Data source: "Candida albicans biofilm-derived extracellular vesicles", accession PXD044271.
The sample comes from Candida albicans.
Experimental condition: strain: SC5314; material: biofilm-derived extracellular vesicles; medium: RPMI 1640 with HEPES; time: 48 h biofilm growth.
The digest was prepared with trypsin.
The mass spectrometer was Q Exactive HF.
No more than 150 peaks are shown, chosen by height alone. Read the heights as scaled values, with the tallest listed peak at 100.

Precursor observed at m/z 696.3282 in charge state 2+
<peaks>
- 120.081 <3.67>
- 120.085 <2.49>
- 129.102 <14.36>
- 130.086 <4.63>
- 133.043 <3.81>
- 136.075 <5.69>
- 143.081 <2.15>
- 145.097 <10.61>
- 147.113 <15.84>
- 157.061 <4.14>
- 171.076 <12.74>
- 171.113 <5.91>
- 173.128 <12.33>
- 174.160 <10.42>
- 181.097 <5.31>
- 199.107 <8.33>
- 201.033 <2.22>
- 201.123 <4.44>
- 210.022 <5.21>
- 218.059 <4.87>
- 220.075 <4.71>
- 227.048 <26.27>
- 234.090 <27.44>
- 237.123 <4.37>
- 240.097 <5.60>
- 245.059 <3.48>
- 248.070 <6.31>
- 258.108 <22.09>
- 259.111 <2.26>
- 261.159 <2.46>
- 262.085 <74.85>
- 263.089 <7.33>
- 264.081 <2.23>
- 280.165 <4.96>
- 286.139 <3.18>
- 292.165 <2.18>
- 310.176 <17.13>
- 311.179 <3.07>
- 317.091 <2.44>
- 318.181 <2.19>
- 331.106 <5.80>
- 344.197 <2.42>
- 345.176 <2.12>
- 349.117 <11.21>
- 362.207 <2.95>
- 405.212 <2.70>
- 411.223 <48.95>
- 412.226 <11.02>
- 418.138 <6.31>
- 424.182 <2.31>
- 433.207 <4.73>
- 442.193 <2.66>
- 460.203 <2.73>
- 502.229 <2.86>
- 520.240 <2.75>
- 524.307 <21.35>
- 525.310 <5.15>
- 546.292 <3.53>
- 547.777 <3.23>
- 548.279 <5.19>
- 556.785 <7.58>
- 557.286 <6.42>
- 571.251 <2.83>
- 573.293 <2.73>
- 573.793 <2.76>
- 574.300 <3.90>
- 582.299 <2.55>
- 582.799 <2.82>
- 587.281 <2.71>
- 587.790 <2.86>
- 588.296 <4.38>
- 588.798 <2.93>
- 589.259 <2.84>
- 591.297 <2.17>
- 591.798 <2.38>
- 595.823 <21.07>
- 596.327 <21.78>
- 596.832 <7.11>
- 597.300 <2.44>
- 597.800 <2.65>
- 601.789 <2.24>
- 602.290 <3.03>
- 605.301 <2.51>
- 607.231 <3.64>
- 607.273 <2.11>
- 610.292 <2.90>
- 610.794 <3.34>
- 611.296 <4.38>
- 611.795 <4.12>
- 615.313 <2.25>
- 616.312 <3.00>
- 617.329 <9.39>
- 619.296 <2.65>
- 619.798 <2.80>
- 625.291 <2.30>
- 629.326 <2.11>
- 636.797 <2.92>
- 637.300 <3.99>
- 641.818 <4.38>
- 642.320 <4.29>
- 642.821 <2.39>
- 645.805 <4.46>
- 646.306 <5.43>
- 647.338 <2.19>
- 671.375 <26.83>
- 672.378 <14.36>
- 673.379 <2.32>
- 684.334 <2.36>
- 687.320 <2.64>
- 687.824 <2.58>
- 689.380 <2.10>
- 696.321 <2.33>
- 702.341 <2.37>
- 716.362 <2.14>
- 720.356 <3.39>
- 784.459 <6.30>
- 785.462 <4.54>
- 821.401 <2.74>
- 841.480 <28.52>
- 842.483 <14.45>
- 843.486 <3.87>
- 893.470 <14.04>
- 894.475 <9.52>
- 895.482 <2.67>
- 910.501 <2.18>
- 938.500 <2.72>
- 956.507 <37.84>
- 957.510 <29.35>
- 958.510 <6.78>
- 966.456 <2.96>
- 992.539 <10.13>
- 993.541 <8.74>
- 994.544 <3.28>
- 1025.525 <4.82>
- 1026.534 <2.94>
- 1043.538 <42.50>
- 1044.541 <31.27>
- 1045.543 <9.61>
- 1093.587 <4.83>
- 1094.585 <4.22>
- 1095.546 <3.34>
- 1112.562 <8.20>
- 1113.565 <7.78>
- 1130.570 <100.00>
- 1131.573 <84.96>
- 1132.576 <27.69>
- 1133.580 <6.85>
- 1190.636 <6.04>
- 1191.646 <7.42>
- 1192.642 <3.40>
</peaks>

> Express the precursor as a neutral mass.
Multiplying (m/z − 1.00728) by 2 gives a neutral mass of 1390.642 Da.

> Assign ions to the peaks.
ion	m/z
y1 +K	147.113
y2 +Y	310.176
y3 +T	411.223
y4 +I	524.307
y5 +F	671.375
y6 +I	784.459
y7 +G	841.480
y8 +N(deam)	956.507
y9 +S	1043.538
y10 +S	1130.570
y11++ +C(cam)	645.805
b2 +TC(cam)	262.085
b3 +S	349.117
y1-H2O	129.102
y1-NH3	130.086
y2-H2O	292.165
y8-H2O	938.500
y9-H2O	1025.525
y10-H2O	1112.562
y10-H2O++	556.785
y11-H2O++	636.797
b3-H2O	331.106
b4-H2O	418.138
a2	234.090
prec-H2O++	687.320
internal-GI	171.113
internal-C(cam)S-CO	220.075
internal-C(cam)S	248.070
internal-IF	261.159
internal-N(deam)GI	286.139
internal-GIF	318.181
internal-FIT-H2O	344.197
internal-FIT	362.207
internal-N(deam)GIF	433.207
imm(F)	120.081
imm(C(cam))	133.043
imm(Y)	136.075
b2 13C	263.089
y2 13C	311.179
y3 13C	412.226
y4 13C	525.310
y10-H2O++ 13C	557.286
y11-H2O++ 13C	637.300
y11++ 13C	646.306
y5 13C	672.378
y5 13C2	673.379
prec-H2O++ 13C	687.824
y6 13C	785.462
y7 13C	842.483
y7 13C2	843.486
y8 13C	957.510
y8 13C2	958.510
y9-H2O 13C	1026.534
y9 13C	1044.541
y9 13C2	1045.543
y10-H2O 13C	1113.565
y10 13C	1131.573
y10 13C2	1132.576
y10 13C3	1133.580

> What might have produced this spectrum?
1. TC(cam)SSN(deam)GIFITYK 0.99

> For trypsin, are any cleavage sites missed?
None.

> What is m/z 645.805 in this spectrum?
The ion observed at m/z 645.805 is y11++. It represents the last 11 residues (CSSNGIFITYK), charge 2+.

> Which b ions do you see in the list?
b2 and b3.